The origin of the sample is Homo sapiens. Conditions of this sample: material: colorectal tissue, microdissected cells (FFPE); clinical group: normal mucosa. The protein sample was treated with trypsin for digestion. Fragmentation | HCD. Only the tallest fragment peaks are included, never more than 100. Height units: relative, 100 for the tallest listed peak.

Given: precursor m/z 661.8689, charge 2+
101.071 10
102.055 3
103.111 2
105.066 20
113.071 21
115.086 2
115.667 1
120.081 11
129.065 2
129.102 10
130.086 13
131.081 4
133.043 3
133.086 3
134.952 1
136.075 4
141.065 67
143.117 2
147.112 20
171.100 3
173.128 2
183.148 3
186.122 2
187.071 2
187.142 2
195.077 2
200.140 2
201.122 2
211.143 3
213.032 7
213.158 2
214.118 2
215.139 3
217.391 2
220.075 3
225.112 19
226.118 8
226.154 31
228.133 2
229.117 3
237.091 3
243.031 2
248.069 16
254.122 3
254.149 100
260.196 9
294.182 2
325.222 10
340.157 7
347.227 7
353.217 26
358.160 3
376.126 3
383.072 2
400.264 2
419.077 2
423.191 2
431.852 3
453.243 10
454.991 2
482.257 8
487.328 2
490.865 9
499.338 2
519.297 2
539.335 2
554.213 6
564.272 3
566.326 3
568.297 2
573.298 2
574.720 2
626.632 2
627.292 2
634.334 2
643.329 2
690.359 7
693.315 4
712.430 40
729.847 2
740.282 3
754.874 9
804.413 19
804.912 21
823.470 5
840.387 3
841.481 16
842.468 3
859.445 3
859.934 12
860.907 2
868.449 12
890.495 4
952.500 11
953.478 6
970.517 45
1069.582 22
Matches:
1. [+43.0058]-PLVEEPQNLIK - confident, 99%
Calculated monoisotopic mass: 1321.7242 Da | Precursor error: -0.7 ppm | Intensity explained: 62% | Protein: Albumin (ALB, P02768) | Order taken from the database: P6-Q7, N8-L9
Peak annotations:
mz,ion
101.071,Q immonium
102.055,E immonium
113.071,a1
129.102,y1-H2O
130.086,y1-NH3
141.065,b1
147.112,y1
200.140,internal-NL-CO
201.122,internal-VE-CO
213.158,internal-LV
226.118,internal-PQ
226.154,a2
228.133,internal-NL
229.117,internal-VE
254.149,b2
260.196,y2
325.222,a3
353.217,b3
358.160,internal-VEE
453.243,internal-PQNL
482.257,b4
487.328,y4
566.326,internal-PQNLI
712.430,y6
823.470,y7-H2O
841.481,y7
952.500,y8-H2O
970.517,y8
1069.582,y9
Likely interfering peptide: SC[+57.0215]QVENGRVIAC[+57.0215]FDSLK, 3+, precursor 661.65. Ions: b2 248.069, y3 347.227, b3 376.126, y7 840.387, y8 953.478